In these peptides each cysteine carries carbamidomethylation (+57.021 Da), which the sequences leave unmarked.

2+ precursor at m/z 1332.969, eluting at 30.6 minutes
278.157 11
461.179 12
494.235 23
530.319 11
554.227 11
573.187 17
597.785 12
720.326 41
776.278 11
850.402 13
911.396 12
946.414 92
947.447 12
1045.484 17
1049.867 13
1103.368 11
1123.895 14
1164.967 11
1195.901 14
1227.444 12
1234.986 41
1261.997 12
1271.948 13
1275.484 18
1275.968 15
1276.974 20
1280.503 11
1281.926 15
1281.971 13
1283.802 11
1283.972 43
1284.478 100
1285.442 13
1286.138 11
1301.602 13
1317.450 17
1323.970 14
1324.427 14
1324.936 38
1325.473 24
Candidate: CQTAEADS[+79.9663]ES[+79.9663]DHEVPEPESEMK (confidence 90%)
Modified residues: phosphorylation on S8 and phosphorylation on S10 | Elemental formula: C99H155N27O51P2S2 | Share of listed intensity explained: 46% | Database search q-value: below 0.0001 | Species: Homo sapiens | Stretches of unproven order: C1-A4, E5-D7, S8-E13, P15-E16, P17-E18, S19-E20, M21-K22
Interpreted peaks:
| m/z | ion |
|---|---|
| 278.157 | y2+ |
| 461.179 | b4+ |
| 494.235 | y4+ |
| 573.187 | b5-NH3+ |
| 720.326 | y6+ |
| 776.278 | b7+ |
| 946.414 | y8+ |
| 1045.484 | y9+ |
| 1283.972 | parent-H3PO4++ |
| 1284.478 | parent-H3PO4++ isotope |
| 1323.970 | parent-H2O++ |

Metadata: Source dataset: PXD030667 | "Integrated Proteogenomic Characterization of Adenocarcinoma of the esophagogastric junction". This one is from Homo sapiens. For digestion, trypsin was used. Measured on autoflex.